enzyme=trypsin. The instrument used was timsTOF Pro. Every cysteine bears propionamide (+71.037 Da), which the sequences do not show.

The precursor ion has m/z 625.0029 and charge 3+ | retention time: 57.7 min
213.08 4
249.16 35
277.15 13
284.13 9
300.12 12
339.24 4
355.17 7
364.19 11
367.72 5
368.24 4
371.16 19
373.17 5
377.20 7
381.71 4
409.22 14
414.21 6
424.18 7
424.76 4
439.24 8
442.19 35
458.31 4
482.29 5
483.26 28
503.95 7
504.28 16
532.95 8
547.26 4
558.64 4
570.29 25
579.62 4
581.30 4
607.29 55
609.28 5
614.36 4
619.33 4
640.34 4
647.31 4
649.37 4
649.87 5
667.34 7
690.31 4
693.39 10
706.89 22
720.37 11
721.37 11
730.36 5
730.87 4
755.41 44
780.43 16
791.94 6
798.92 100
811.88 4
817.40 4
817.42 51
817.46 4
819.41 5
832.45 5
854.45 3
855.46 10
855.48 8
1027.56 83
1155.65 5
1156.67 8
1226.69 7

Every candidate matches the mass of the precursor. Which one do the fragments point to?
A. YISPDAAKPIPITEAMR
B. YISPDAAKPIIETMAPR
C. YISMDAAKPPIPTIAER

A (YISPDAAKPIPITEAMR).

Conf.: confident, 99%
Ions assigned: 377.20 y3, 607.29 y5, 720.37 y6, 817.42 y7, 409.22 y7(2+), 1027.56 y9, 1155.65 y10, 1226.69 y11, 649.37 y12(2+), 706.89 y13(2+), 755.41 y14(2+), 503.95 y14(3+), 798.92 y15(2+), 532.95 y15(3+), 855.46 y16(2+), 277.15 b2, 364.19 b3, 647.31 b6, 249.16 a2, 619.33 precursor-17(3+), 284.13 internal PDA, 300.12 internal SPD, 339.24 internal KPI, 371.16 internal SPDA, 483.26 internal PDAAK